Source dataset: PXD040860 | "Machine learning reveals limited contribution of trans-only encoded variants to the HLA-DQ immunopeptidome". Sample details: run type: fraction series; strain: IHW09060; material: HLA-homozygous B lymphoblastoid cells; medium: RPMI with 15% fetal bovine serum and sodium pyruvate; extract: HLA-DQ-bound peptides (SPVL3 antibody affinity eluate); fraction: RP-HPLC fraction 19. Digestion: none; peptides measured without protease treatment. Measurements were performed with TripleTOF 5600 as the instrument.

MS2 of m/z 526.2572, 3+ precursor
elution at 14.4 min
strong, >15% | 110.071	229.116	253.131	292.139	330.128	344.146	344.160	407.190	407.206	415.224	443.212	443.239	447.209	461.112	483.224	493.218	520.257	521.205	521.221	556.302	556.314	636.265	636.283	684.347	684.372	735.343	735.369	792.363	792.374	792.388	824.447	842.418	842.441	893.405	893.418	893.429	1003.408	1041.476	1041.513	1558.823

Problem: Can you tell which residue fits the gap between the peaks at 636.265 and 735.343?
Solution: Delta = 99.078; match: valine (V) (residue mass 99.068).

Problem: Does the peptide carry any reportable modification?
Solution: No, there is none to report.

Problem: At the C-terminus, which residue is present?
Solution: P, proline.

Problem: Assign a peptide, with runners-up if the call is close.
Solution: LDDVIQTGVDNPGHP - 99%

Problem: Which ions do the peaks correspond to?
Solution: 407.21 is y4; 344.15 is b3; 443.21 is b4; 520.26 is precursor-H2O+++; 636.27 is y6; 229.12 is b2; 415.22 is a4; 330.13 is internal DDV; 792.36 is y8; 292.14 is y3-H2O; 735.34 is y7; 893.41 is y9; 110.07 is imm. H; 447.21 is y9++; 684.35 is b6; 556.30 is b5; 842.42 is b8; 253.13 is y2

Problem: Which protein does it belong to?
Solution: Creatine kinase B-type (CKB, P12277), residues 53 to 67.

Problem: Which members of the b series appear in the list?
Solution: b2, b3, b4, b5, b6 and b8.

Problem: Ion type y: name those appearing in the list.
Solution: y2, y4, y6, y7, y8 and y9.